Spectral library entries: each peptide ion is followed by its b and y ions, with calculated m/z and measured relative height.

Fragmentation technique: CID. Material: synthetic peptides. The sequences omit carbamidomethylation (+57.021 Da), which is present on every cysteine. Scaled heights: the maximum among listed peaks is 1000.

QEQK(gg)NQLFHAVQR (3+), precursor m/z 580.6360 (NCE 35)
[175.119,30] y1
[258.108,30] b2
[303.178,20] y2
[305.675,200] y5(2+)
[314.656,10] b4(2+)
[379.209,150] y6(2+)
[386.167,20] b3
[402.246,80] y3
[435.707,200] b6(2+)
[473.283,210] y4
[492.249,50] b7(2+)
[499.780,160] y8(2+)
[556.802,1000] y9(2+)
[565.783,60] b8(2+)
[610.342,180] y5
[628.305,10] b4
[634.313,30] b9(2+)
[669.831,50] b10(2+)
[677.871,160] y10(2+)
[741.900,80] y11(2+)
[742.348,220] b5
[757.410,150] y6
[806.421,80] y12(2+)
[870.406,20] b6

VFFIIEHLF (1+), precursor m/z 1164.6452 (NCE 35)
[416.229,50] y3
[507.297,30] b4
[545.272,40] y4
[620.381,20] b5
[658.356,40] y5
[749.423,70] b6
[771.440,30] y6
[886.482,500] b7
[918.508,20] y7
[999.566,1000] b8

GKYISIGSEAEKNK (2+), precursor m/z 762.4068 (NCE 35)
[261.156,80] y2
[349.187,140] b3
[389.251,100] y3
[462.271,240] b4
[488.259,10] y9(2+)
[518.293,50] y4
[531.775,130] y10(2+)
[549.303,90] b5
[588.317,40] y11(2+)
[589.330,170] y5
[632.333,30] b12(2+)
[662.387,290] b6
[669.849,630] y12(2+)
[689.354,260] b13(2+)
[718.373,110] y6
[719.409,90] b7
[733.896,70] y13(2+)
[805.405,180] y7
[806.441,80] b8
[862.427,1000] y8
[935.483,120] b9
[975.511,360] y9
[1006.520,60] b10
[1062.543,980] y10
[1135.563,230] b11
[1175.627,360] y11
[1263.658,180] b12
[1338.690,150] y12
[1377.701,40] b13

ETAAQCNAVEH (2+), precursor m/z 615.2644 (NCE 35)
[231.098,320] b2
[285.119,140] y2
[302.135,250] b3
[373.172,170] b4
[384.188,370] y3
[429.182,210] y7(2+)
[455.225,170] y4
[464.701,190] y8(2+)
[500.219,770] y9(2+)
[501.230,160] b5
[550.743,20] y10(2+)
[569.268,290] y5
[661.261,70] b6
[729.298,1000] y6
[775.304,30] b7
[846.341,100] b8
[857.357,560] y7
[928.394,410] y8
[945.409,50] b9
[999.431,560] y9
[1074.452,70] b10

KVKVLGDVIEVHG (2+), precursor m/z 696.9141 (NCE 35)
[213.098,130] y2
[228.171,40] b2
[312.167,100] y3
[313.223,20] b6(2+)
[327.184,30] y6(2+)
[356.266,60] b3
[441.209,80] y4
[455.334,90] b4
[469.751,20] y9(2+)
[541.334,30] b10(2+)
[554.293,80] y5
[568.418,170] b5
[583.332,440] y11(2+)
[590.869,50] b11(2+)
[625.440,50] b6
[632.867,240] y12(2+)
[653.362,180] y6
[659.398,1000] b12(2+)
[740.466,150] b7
[768.389,70] y7
[825.410,430] y8
[839.535,80] b8
[938.494,480] y9
[952.619,150] b9
[1037.563,270] y10
[1081.662,280] b10
[1165.658,100] y11
[1180.730,480] b11
[1264.726,30] y12